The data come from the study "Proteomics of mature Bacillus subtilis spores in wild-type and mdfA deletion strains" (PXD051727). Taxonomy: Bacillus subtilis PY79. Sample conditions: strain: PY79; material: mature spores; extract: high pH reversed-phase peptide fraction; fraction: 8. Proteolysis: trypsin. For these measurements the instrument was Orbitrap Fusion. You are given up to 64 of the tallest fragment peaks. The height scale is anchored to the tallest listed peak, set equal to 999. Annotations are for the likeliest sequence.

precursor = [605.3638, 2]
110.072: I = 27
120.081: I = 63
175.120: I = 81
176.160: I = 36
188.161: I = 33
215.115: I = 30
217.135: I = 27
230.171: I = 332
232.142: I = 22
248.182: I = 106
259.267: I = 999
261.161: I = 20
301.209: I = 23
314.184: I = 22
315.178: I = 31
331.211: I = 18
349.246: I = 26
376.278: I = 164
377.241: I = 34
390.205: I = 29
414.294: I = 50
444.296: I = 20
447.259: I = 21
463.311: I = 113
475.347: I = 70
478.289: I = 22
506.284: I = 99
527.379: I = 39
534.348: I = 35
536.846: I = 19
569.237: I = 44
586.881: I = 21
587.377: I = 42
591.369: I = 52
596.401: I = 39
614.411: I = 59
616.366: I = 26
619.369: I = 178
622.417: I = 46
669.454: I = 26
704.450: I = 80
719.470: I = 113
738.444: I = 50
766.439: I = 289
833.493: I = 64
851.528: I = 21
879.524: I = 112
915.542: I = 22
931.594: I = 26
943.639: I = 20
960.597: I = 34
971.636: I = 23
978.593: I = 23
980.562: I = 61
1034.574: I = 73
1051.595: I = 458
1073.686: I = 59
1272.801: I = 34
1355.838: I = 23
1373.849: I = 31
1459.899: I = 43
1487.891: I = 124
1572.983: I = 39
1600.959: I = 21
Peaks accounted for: y1 (175.120); y2 (232.142); y3 (331.211); y4 (444.296); y5 (591.369); y6 (704.450); y7 (833.493); b1 (377.241); b2 (506.284); b3 (619.369); b4 (766.439); b5 (879.524); b6 (978.593); y2-NH3 (215.115); y3-NH3 (314.184); a1 (349.246); a2 (478.289); a4 (738.444); a5 (851.528); ELF internal (390.205); Imm-F (120.081); whole tag (230.171)
Best match: [TMT6plex]-FELFIVGR
Certainty: firm
Calculated monoisotopic mass: 1208.7120 Da; Intensity explained: 33%; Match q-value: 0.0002; Protein: Lysine--tRNA ligase (lysS, P37477); Location: 409-416; Species: Bacillus subtilis; Stretches of unproven order: none